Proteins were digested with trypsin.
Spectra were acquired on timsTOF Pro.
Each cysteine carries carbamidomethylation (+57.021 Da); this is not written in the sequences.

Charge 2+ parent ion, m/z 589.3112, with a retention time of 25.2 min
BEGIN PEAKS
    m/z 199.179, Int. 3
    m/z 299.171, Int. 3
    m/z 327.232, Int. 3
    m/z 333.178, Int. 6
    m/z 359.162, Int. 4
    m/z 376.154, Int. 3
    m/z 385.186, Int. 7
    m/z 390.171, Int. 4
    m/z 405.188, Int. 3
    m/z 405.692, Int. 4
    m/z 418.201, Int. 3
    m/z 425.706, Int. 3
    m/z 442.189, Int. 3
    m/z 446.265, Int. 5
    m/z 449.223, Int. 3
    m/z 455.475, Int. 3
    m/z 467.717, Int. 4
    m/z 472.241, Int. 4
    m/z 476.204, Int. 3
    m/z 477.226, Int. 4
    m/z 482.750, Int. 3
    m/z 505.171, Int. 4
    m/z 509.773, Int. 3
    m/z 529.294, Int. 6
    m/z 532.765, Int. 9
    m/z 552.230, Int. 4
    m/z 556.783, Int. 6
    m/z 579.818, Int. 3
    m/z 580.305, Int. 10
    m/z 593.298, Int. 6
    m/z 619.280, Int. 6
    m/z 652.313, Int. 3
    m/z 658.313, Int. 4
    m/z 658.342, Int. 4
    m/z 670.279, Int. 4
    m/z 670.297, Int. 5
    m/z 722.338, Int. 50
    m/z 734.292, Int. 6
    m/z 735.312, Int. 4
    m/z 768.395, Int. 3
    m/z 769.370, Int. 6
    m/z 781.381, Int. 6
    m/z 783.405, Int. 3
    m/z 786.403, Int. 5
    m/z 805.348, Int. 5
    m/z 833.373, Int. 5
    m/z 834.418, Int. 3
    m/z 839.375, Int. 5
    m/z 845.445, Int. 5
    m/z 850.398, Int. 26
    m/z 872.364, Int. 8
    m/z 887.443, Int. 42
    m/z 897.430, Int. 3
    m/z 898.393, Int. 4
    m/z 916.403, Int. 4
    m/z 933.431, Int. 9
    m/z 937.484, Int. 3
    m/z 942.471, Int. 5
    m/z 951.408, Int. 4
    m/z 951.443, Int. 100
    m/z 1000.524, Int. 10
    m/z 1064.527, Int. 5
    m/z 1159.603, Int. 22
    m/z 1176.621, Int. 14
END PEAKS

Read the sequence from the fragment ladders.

The precursor is at m/z 589.3112, its charge is 2+, and its neutral mass is 1176.608 Da.

y ladder (C-terminus first), start = water + proton (19.018):
y(n) 333.178: +314.160 = a gap consistent with K + W
y(n) 446.265: +113.087 = L/I
y(n) 593.298: +147.033 = M(+15.99)
y(n) 722.338: +129.040 = E
y(n) 850.398: +128.060 = Q
y(n) 951.443: +101.045 = T
y(n) 1064.527: +113.084 = L/I
From the final y ion to the whole peptide (MH+): 113.09 = L/I

Result: LLTQEM[+15.9949]L[314.160 Da], incomplete where a mass is shown. L stands for leucine or isoleucine, which have the same mass.

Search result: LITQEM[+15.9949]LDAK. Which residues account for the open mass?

DAK accounts for the 314.160 gap (calc. 314.159).
The whole peptide comes to 1176.606 Da, against 1176.608 measured.

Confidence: 0.99
Marked peaks: y3 +DAK at 333.18; y4 +L at 446.27; y5 +M[+15.9949] at 593.30; y6 +E at 722.34; y7 +Q at 850.40; y7^2+ at 425.71; y8 +T at 951.44; y9 +I at 1064.53; y9^2+ at 532.77; b7 at 845.45; y6-CH4SO at 658.34; y7-CH4SO at 786.40; y7-NH3 at 833.37; y8-CH4SO at 887.44; y8-H2O at 933.43; y8-NH3^2+ at 467.72; b8-H2O at 942.47; a2 at 199.18; precursor-H2O^2+ at 580.31; internal M[+15.9949]LD at 376.15; internal EM[+15.9949]L at 390.17; internal ITQE at 472.24